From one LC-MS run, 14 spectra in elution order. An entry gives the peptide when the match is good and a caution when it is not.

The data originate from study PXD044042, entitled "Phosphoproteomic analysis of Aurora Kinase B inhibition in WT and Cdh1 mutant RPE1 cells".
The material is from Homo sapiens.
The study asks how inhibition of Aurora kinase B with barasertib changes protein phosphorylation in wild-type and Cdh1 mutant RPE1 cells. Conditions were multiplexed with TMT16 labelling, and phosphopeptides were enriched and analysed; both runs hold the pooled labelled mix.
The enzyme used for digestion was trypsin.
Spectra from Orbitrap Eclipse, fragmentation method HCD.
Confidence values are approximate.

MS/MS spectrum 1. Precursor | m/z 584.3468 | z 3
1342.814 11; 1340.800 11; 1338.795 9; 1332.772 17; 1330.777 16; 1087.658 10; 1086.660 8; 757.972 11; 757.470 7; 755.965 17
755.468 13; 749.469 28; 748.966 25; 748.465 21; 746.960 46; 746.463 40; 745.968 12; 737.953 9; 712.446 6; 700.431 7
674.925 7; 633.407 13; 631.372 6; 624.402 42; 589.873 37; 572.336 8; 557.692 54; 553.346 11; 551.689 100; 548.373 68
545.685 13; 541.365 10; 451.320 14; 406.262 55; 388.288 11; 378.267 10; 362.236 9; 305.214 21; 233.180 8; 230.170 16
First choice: (+304.21)-TPS(+79.97)TK(+304.21)PK(+304.21) (near certain)
Modifications: a TMTpro tag on the N-terminus, phosphorylation on S3, a TMTpro tag on K5 and a TMTpro tag on K7; Formula: C57[13C]21H135N12[15N]6O23P; Monoisotopic mass: 1750.0212 Da; Protein match: Cytospin-B (SPECC1, Q5M775); Species: Homo sapiens; Neutral mass: 1750.019 Da; Order not shown by the fragments: P2-S3, T4-K5
Matched peaks:
precursor-H3PO4+++: 551.689
y2: 548.373
b1: 406.262
y6-H3PO4++: 624.402
intact tag: 305.214
y1: 451.320
b5-H3PO4++: 553.346
y4++: 541.365
a1: 378.267
b3-H3PO4: 572.336

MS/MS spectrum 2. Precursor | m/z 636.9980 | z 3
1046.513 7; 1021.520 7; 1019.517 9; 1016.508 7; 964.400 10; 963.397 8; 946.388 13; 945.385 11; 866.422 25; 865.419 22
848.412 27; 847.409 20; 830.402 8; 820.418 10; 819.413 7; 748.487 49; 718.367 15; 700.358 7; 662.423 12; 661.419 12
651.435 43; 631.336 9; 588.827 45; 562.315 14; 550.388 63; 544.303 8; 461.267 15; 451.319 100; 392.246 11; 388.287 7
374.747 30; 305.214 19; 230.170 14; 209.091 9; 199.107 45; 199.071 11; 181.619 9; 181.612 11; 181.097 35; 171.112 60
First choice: (+304.21)-SS(+79.97)TSSEPTPTVK(+304.21) (toss-up); else (+304.21)-SSTS(+79.97)SEPTPTVK(+304.21) (long shot); else (+304.21)-SST(+79.97)SSEPTPTVK(+304.21) (long shot); else (+304.21)-SSTSS(+79.97)EPTPTVK(+304.21) (long shot)
The site of the modification is ambiguous.
Protein match: Cytospin-A (SPECC1L, Q69YQ0); Species: Homo sapiens; Neutral mass: 1907.972 Da
Matched peaks, taking the likeliest candidate:
y1: 451.319
y2: 550.388
PT-CO internal: 171.112
y4: 748.487
PT internal: 199.107
y3: 651.435
PT-H2O internal: 181.097
y4++: 374.747
b6-H3PO4 isotope: 866.422
b6-H3PO4: 865.419
intact tag: 305.214
b2-H3PO4: 461.267
b3-H3PO4: 562.315
b1: 392.246
b6-H2O: 945.385
b6: 963.397

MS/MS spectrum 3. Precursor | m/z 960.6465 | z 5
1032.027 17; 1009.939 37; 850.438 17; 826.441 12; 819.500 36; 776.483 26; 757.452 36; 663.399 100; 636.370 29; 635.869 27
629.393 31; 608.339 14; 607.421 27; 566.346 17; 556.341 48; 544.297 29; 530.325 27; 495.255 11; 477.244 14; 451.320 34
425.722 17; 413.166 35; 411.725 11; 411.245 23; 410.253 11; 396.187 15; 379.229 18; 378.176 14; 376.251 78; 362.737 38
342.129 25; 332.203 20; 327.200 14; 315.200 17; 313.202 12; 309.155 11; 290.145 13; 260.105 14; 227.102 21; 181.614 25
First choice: (+304.21)-APT(+79.97)PVSASSEVSPESQEDSETPAEEDSGSEQPPNSVLPDK(+304.21) (toss-up)
Neutral mass: 4798.196 Da
Matched peaks:
y3: 663.399
b1: 376.251
b3-H3PO4: 556.341
y1: 451.320
y9++ isotope: 636.370
y9++: 635.869
y4: 776.483
y3++: 332.203
y2: 566.346
b5: 850.438
PPNS internal: 396.187
PPNSVL internal: 608.339
PPN internal: 309.155
PPNSV internal: 495.255

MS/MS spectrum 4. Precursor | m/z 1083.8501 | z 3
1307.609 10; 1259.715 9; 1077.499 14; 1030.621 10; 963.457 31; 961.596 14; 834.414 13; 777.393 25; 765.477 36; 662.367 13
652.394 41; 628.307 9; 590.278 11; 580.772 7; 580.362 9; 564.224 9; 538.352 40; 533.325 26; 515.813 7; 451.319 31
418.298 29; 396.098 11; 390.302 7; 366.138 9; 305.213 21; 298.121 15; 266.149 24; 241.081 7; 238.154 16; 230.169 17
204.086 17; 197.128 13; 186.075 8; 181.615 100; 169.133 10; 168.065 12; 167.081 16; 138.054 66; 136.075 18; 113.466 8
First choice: (+304.21)-IDEDGENTQIEDTEPMS(+79.97)PVLNSK(+304.21) (very likely); else (+304.21)-IDEDGENT(+79.97)QIEDTEPMSPVLNSK(+304.21) (long shot)
The site of the modification is ambiguous.
Modifications: a TMTpro tag on the N-terminus, phosphorylation on S17 and a TMTpro tag on K23; Formula: C121[13C]14H220N29[15N]4O54PS; Monoisotopic mass: 3248.5293 Da; Protein match: TP53-binding protein 1 (TP53BP1, Q12888); Species: Homo sapiens; Neutral mass: 3248.528 Da; Order not shown by the fragments: T8-S17, P18-V19
Matched peaks, taking the likeliest candidate:
y3: 652.394
y2: 538.352
y4: 765.477
y1: 451.319
b6: 963.457
b1: 418.298
b2: 533.325
b4: 777.393
intact tag: 305.213
y6: 961.596
b7: 1077.499
b3: 662.367
b5: 834.414
PV internal: 197.128
PMS(+79.97) internal: 396.098
PV-CO internal: 169.133
y7-H3PO4: 1030.621
a1: 390.302
y7-H3PO4++: 515.813

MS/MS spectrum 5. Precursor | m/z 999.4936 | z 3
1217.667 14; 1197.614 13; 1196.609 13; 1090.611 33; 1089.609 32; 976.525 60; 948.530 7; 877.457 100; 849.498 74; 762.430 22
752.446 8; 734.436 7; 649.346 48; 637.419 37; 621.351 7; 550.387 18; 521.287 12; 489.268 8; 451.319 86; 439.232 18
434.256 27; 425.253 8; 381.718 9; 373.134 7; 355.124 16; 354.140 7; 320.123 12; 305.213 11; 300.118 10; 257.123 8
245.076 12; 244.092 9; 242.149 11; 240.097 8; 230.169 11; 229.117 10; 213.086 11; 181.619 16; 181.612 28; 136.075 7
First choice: (+304.21)-ESQIDVLQQDELDS(+79.97)YPDSVK(+304.21) (near certain)
Modifications: a TMTpro tag on the N-terminus, phosphorylation on S14 and a TMTpro tag on K20; Formula: C114[13C]14H205N26[15N]4O49P; Monoisotopic mass: 2995.4560 Da; Protein match: Nectin-3 (NECTIN3, Q9NQS3); Species: Homo sapiens; Neutral mass: 2995.459 Da; Order not shown by the fragments: Q9-Y15
Matched peaks:
b5: 877.457
y1: 451.319
y5: 849.498
b6: 976.525
b3: 649.346
y3: 637.419
b7 isotope: 1090.611
b7: 1089.609
b1: 434.256
b4: 762.430
y2: 550.387
QDE-H2O internal: 355.124
b8: 1217.667
y8-H3PO4 isotope: 1197.614
y8-H3PO4: 1196.609
b2: 521.287
DE internal: 245.076
PD internal: 213.086
intact tag: 305.213
QI internal: 242.149
ID internal: 229.117
PDS internal: 300.118
QD internal: 244.092
y4: 752.446
y5++: 425.253
QQ internal: 257.123
a3: 621.351
immonium Y: 136.075
QDE internal: 373.134
a6: 948.530
y4-H2O: 734.436

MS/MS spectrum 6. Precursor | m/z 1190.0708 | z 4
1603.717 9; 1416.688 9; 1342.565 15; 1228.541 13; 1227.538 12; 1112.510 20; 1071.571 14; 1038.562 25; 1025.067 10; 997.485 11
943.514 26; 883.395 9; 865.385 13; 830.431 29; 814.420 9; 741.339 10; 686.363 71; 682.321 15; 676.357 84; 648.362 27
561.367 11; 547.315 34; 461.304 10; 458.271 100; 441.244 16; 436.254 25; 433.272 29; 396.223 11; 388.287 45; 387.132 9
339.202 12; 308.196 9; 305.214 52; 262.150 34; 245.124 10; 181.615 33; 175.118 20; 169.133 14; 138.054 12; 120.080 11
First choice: (+304.21)-QNEPGLQTEDVQK(+304.21)PPLQMDNSVFLDDDS(+79.97)NQPMPVSR (very likely)
Modifications: a TMTpro tag on the N-terminus, a TMTpro tag on K13 and phosphorylation on S28; Formula: C187[13C]14H321N50[15N]4O72PS2; Monoisotopic mass: 4756.2647 Da; Protein match: UPF0688 protein C1orf174 (C1orf174, Q8IYL3); Species: Homo sapiens; Neutral mass: 4756.254 Da; Order not shown by the fragments: P4-G5, T8-D10, V11-K13, P14-N29, P31-M32, P33-V34
Matched peaks:
y4: 458.271
b3: 676.357
y6: 686.363
intact tag: 305.214
b2: 547.315
y2: 262.150
b1: 433.272
b5: 830.431
a3: 648.362
b6: 943.514
PPLQ internal: 436.254
b13++: 1038.562
y1: 175.118
y10-H3PO4: 1112.510
y4-NH3: 441.244
y12-H3PO4: 1342.565
PPLQMD internal: 682.321
b7: 1071.571
y11-H3PO4 isotope: 1228.541
PLQ internal: 339.202
y11-H3PO4: 1227.538
y9-H3PO4: 997.485
immonium F: 120.080
QK(+304.21) internal: 561.367
PGLQ internal: 396.223
y2-NH3: 245.124
y7: 814.420
b10: 1416.688
PPL internal: 308.196

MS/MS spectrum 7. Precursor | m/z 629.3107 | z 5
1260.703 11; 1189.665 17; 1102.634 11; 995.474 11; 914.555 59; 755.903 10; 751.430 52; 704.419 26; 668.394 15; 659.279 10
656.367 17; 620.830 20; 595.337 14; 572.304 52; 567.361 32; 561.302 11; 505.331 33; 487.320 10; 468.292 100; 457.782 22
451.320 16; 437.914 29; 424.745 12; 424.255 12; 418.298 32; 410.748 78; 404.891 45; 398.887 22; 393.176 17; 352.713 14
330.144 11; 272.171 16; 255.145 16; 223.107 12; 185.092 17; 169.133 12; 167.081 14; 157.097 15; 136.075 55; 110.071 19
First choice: (+304.21)-ISYT(+79.97)PPES(+79.97)PVPSYASSTPLHVPVPR (very likely)
Modifications: a TMTpro tag on the N-terminus, phosphorylation on T4 and phosphorylation on S8; Formula: C131[13C]7H215N31[15N]2O46P2; Monoisotopic mass: 3141.5150 Da; Protein match: Transcription factor ETV6 (ETV6, P41212); Species: Homo sapiens; Neutral mass: 3141.517 Da; Order not shown by the fragments: T4-P11, S12-Y13, S16-T17, P18-L19, P22-V23, P24-R25
Matched peaks:
y4: 468.292
y8: 914.555
immonium Y: 136.075
b4-H3PO4: 751.430
b2: 505.331
b1: 418.298
y5: 567.361
y6: 704.419
y8++: 457.782
immonium H: 110.071
y11: 1189.665
PS internal: 185.092
y2-NH3: 255.145
y2: 272.171
PS-CO internal: 157.097
b3: 668.394
PS-H2O internal: 167.081
y11++: 595.337
y6++: 352.713
y10: 1102.634
y12: 1260.703
b2-H2O: 487.320
y14++: 755.903

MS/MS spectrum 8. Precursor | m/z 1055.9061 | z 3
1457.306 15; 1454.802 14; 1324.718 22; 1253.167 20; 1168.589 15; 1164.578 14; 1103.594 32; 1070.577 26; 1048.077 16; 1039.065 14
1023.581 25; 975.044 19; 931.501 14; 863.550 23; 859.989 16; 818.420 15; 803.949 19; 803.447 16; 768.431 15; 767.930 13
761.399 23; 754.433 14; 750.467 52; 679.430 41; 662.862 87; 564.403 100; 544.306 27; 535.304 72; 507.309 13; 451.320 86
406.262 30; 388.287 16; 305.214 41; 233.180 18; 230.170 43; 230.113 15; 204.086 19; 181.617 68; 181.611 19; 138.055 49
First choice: (+304.21)-TEPEGLRPAS(+79.97)PLALTQEQLADLK(+304.21) (near certain)
Modifications: a TMTpro tag on the N-terminus, phosphorylation on S10 and a TMTpro tag on K23; Formula: C124[13C]14H232N31[15N]4O46P; Monoisotopic mass: 3164.6979 Da; Protein match: Isoform 2 of Zinc finger protein GLI2 (GLI2, P10070-2); Species: Homo sapiens; Neutral mass: 3164.696 Da; Order not shown by the fragments: P3-E4, P8-Q18
Matched peaks:
y2: 564.403
b10-H3PO4++: 662.862
y1: 451.320
b2: 535.304
y4: 750.467
y3: 679.430
intact tag: 305.214
b1: 406.262
b7++: 544.306
b7-NH3: 1070.577
b4: 761.399
y5: 863.550
b10-H3PO4: 1324.718
b13-H3PO4++ isotope: 803.949
b13-H3PO4++: 803.447
b14-H3PO4++: 859.989
b5: 818.420
TQ internal: 230.113
b12-H3PO4++ isotope: 768.431
b17-H3PO4++: 1039.065
b6: 931.501
a2: 507.309
b12-H3PO4++: 767.930

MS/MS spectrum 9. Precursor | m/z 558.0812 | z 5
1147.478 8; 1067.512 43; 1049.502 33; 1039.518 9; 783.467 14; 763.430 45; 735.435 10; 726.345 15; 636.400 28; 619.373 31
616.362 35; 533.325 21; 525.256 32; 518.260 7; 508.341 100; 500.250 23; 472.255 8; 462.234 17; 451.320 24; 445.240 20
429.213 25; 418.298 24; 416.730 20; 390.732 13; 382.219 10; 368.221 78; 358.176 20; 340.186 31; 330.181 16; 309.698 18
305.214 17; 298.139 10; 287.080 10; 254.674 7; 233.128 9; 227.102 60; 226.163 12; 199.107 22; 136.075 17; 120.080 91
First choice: (+304.21)-LDT(+79.97)FC(+57.02)GSPPYAAPELFQGK(+304.21) (near certain)
Modifications: a TMTpro tag on the N-terminus, phosphorylation on T3, carbamidomethylation on C5 and a TMTpro tag on K19; Formula: C112[13C]14H191N24[15N]4O38PS; Monoisotopic mass: 2785.3684 Da; Neutral mass: 2785.370 Da; Order not shown by the fragments: T3-L15
Matched peaks:
y2: 508.341
immonium F: 120.080
PE internal: 227.102
b4-H3PO4: 763.430
b7-H3PO4: 1067.512
b3-H3PO4: 616.362
y3-NH3: 619.373
PEL internal: 340.186
y3: 636.400
PPYA internal: 429.213
b1: 418.298
y1: 451.320
PPYAA internal: 500.250
PE-CO internal: 199.107
b2: 533.325
PPY internal: 358.176
intact tag: 305.214
immonium Y: 136.075
y4: 783.467
y1++: 226.163
APE internal: 298.139
b7-H2O: 1147.478
y2++: 254.674
ELFQ internal: 518.260

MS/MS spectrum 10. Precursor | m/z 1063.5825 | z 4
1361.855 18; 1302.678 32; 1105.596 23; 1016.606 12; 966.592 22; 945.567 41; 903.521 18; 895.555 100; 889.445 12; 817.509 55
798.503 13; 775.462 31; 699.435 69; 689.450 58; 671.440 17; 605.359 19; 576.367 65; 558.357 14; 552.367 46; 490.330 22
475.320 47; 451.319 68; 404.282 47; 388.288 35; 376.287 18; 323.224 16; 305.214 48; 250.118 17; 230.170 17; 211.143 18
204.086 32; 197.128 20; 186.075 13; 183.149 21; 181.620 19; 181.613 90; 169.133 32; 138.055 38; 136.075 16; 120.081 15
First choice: (+304.21)-VATIQQC(+57.02)QS(+79.97)PTNYLQGLDGK(+304.21)PIIAAPVFTK(+304.21) (very likely)
Modifications: a TMTpro tag on the N-terminus, carbamidomethylation on C7, phosphorylation on S9, a TMTpro tag on K20 and a TMTpro tag on K30; Formula: C170[13C]21H312N41[15N]6O56PS; Monoisotopic mass: 4250.2996 Da; Protein match: Myopalladin (MYPN, Q86TC9); Species: Homo sapiens; Neutral mass: 4250.301 Da; Order not shown by the fragments: Q8-A24
Matched peaks:
y5: 895.555
y3: 699.435
y1: 451.319
b3: 576.367
b4: 689.450
b5: 817.509
intact tag: 305.214
b2: 475.320
b1: 404.282
y2: 552.367
b6: 945.567
b9-H3PO4: 1302.678
PV-CO internal: 169.133
b7: 1105.596
GK(+304.21) internal: 490.330
y6: 966.592
PI-CO internal: 183.149
PV internal: 197.128
DGK(+304.21) internal: 605.359
PI internal: 211.143
a1: 376.287
b4-H2O: 671.440
immonium Y: 136.075
immonium F: 120.081
b3-H2O: 558.357
y4: 798.503

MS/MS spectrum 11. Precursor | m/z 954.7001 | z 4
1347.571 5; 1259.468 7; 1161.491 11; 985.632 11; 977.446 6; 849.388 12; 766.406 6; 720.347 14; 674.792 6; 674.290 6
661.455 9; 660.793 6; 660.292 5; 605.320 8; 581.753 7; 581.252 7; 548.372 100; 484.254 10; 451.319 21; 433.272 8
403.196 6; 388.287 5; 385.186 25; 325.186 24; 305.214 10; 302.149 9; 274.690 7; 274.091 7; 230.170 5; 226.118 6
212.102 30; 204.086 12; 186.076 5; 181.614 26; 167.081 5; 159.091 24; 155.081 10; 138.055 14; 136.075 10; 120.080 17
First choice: (+304.21)-QGDDEQS(+79.97)DWFYEGEC(+57.02)VPGFTVPNLLPK(+304.21) (very likely)
Modifications: a TMTpro tag on the N-terminus, phosphorylation on S7, carbamidomethylation on C15 and a TMTpro tag on K27; Formula: C156[13C]14H250N35[15N]4O56PS; Monoisotopic mass: 3814.7723 Da; Protein match: G patch domain-containing protein 2-like (GPATCH2L, Q9NWQ4); Species: Homo sapiens; Neutral mass: 3814.771 Da; Order not shown by the fragments: G2-D3, S7-D8, W9-V21, P22-L24
Matched peaks:
y2: 548.372
PN internal: 212.102
PNL internal: 325.186
immonium W: 159.091
y1: 451.319
immonium F: 120.080
b4: 720.347
b5: 849.388
b8-H3PO4: 1161.491
y6: 985.632
PG internal: 155.081
intact tag: 305.214
immonium Y: 136.075
y3: 661.455
PGF internal: 302.149
b3: 605.320
b1: 433.272
b8: 1259.468
y2++: 274.690
b6: 977.446
PGFT internal: 403.196
b9-H3PO4: 1347.571

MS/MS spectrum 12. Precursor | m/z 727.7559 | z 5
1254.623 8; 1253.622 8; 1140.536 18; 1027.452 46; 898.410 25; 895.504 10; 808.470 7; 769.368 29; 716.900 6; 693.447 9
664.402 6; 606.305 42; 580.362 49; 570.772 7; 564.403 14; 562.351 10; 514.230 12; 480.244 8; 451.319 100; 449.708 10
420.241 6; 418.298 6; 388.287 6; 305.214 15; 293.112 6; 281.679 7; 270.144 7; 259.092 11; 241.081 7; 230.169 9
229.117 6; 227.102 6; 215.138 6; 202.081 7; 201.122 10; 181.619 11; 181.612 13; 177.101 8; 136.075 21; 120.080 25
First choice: (+304.21)-DGEYEELLNS(+79.97)SSISSLLDAQGFSDLEK(+304.21) (long shot); else (+304.21)-DGEYEELLNSS(+79.97)SISSLLDAQGFSDLEK(+304.21) (long shot); else (+304.21)-DGEYEELLNSSS(+79.97)ISSLLDAQGFSDLEK(+304.21) (long shot); else (+304.21)-DGEYEELLNSSSIS(+79.97)SLLDAQGFSDLEK(+304.21) (long shot)
The site of the modification is ambiguous.
Neutral mass: 3633.743 Da
Matched peaks, taking the likeliest candidate:
y1: 451.319
y2: 580.362
b6: 1027.452
b3: 606.305
b4: 769.368
immonium F: 120.080
b5: 898.410
immonium Y: 136.075
b7: 1140.536
intact tag: 305.214
EE internal: 259.092
y2-H2O: 562.351
SI internal: 201.122
y5: 895.504
y3: 693.447
b8 isotope: 1254.623
b8: 1253.622
EE-H2O internal: 241.081
y2-H2O++: 281.679
y4: 808.470
b1: 420.241
EY internal: 293.112
LD internal: 229.117

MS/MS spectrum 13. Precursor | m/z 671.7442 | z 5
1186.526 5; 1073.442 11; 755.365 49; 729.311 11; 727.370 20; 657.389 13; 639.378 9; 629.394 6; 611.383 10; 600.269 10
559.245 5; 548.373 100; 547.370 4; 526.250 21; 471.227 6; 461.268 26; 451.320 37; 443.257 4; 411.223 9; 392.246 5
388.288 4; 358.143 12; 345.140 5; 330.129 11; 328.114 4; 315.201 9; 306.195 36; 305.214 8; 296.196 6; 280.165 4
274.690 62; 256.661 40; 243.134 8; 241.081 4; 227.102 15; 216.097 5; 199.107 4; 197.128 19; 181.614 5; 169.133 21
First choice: (+304.21)-SS(+79.97)PVPEMLEESQELLEPVVDDVPK(+304.21) (toss-up)
Neutral mass: 3353.685 Da
Matched peaks:
y2: 548.373
y2++: 274.690
b4: 755.365
y1: 451.320
b2-H3PO4: 461.268
PV-CO internal: 169.133
PVVDD internal: 526.250
a4: 727.370
PV internal: 197.128
PE internal: 227.102
b4-H3PO4: 657.389
PEM internal: 358.143
PEMLEE internal: 729.311
VDD internal: 330.129
PEMLE internal: 600.269
PVVD internal: 411.223
LE internal: 243.134
intact tag: 305.214
PEML internal: 471.227
PVV internal: 296.196
ESQ internal: 345.140
b2: 559.245
SQ internal: 216.097
b1: 392.246
PE-CO internal: 199.107

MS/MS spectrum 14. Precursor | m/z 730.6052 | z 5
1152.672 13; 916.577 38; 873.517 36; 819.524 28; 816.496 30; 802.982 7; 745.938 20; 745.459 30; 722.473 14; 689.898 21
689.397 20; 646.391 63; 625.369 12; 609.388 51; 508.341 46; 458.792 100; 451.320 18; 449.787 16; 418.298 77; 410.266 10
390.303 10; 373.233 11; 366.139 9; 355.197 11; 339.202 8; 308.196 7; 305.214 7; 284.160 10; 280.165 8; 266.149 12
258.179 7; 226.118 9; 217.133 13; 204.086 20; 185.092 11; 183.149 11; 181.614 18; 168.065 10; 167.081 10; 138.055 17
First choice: (+304.21)-LPMVAGPLS(+79.97)PQLLTSPFPSVASSAPPLTGK(+304.21) (very likely)
Modifications: a TMTpro tag on the N-terminus, phosphorylation on S9 and a TMTpro tag on K30; Formula: C152[13C]14H273N34[15N]4O48PS; Monoisotopic mass: 3647.9899 Da; Protein match: POZ-, AT hook-, and zinc finger-containing protein 1 (PATZ1, Q9HBE1); Species: Homo sapiens; Neutral mass: 3647.990 Da; Order not shown by the fragments: P2-M3, P7-A24
Matched peaks:
y6++: 458.792
b1: 418.298
b3: 646.391
y3: 609.388
y2: 508.341
y6: 916.577
b6: 873.517
b5: 816.496
b4: 745.459
y5: 819.524
y1: 451.320
y6-H2O++: 449.787
y4: 722.473
b9-H3PO4: 1152.672
APP internal: 266.149
SP internal: 185.092
PSVA internal: 355.197
SP-H2O internal: 167.081
y5++: 410.266
PSV internal: 284.160
a1: 390.303
PQ internal: 226.118
PQL internal: 339.202
intact tag: 305.214
PPL internal: 308.196